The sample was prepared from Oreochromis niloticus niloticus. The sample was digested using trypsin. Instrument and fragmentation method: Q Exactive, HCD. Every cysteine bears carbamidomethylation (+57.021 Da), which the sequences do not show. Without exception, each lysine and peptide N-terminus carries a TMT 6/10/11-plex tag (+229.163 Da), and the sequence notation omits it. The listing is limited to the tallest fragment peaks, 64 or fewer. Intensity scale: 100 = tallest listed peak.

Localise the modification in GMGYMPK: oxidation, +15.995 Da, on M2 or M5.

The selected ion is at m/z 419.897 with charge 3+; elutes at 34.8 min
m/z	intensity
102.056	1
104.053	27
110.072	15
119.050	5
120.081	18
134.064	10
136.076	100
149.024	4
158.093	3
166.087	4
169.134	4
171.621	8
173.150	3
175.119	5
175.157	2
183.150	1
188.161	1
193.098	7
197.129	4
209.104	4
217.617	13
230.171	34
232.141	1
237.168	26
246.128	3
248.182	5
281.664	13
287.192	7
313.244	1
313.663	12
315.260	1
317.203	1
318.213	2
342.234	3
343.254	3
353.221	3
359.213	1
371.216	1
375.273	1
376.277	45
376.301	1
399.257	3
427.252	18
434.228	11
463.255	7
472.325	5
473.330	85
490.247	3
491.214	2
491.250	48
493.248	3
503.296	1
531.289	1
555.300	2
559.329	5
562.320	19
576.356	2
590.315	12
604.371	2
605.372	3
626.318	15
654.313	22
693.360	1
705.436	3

site: M2 | peptide: GM[Oxidation]GYMPK. Supporting ion data: b2 at 434.228, b3 at 491.250 and b4 at 654.313. Fit: M2, not M5.

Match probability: 98%
Matched peaks: immonium M = 104.053, immonium Y = 136.076, whole tag = 230.171, y2²⁺ = 237.168, b1 = 287.192, y1 = 376.277, b3-CH4SO = 427.252, b2 = 434.228, a3 = 463.255, y2 = 473.330, b3 = 491.250, b4-CH4SO = 590.315, y3 = 604.371, a4 = 626.318, b4 = 654.313